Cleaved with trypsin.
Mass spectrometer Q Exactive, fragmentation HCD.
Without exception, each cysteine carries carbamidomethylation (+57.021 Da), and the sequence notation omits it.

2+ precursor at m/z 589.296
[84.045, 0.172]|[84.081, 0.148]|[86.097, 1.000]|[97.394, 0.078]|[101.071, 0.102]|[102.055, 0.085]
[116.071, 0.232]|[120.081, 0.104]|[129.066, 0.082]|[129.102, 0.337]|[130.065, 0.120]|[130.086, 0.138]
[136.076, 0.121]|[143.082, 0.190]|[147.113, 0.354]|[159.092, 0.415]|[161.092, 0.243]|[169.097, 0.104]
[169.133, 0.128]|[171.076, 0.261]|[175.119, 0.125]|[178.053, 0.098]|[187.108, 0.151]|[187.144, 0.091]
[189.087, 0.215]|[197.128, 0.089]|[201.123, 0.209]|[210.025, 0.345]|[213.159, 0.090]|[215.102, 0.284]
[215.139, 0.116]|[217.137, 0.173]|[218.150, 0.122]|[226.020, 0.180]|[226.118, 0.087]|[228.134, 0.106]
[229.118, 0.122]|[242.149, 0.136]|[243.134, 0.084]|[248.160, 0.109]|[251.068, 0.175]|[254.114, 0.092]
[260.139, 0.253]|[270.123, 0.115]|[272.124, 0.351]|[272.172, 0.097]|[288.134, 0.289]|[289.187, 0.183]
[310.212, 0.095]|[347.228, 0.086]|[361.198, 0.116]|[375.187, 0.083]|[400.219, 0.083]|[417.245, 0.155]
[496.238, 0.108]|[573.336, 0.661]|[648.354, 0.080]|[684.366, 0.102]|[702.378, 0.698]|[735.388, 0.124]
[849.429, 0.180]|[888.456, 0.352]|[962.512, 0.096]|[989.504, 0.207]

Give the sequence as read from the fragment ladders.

The 2+ precursor at m/z 589.296 corresponds to a neutral mass of 1176.577 Da.

y ladder from the C-terminus, baseline water + proton = 19.018:
y1 147.113: +128.095 = K
y2 218.150: +71.037 = A
y3 289.187: +71.037 = A
y4 417.245: +128.058 = Q
y? 573.336: +156.091 = a gap (could be R, or G + V, in either order)
y? 702.378: +129.042 = E
y? 888.456: +186.078 = W
y? 989.504: +101.048 = T
From the end of the y ladder to the whole peptide (MH+): 188.08 = a gap (could be G + M, or S + T, in either order)

Sequence with mass gaps: (188.08 Da)TWE(156.091 Da)QAAK.

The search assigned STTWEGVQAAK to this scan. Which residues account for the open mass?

ST accounts for the 188.08 gap (calc. 188.080).
GV accounts for the 156.091 gap (calc. 156.090).
The peptide's calculated mass is 1176.578 Da.

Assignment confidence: 99%
Fragment matches: 147.113 = y1; 218.150 = y2; 289.187 = y3; 417.245 = y4; 573.336 = y6; 702.378 = y7; 888.456 = y8; 989.504 = y9; 189.087 = b2; 129.102 = y1-H2O; 130.086 = y1-NH3; 201.123 = y2-NH3; 400.219 = y4-NH3; 684.366 = y7-H2O; 171.076 = b2-H2O; 272.124 = b3-H2O; 161.092 = a2; 84.045 = immonium E-H2O; 84.081 = immonium K-NH3; 101.071 = immonium Q; 102.055 = immonium E; 159.092 = immonium W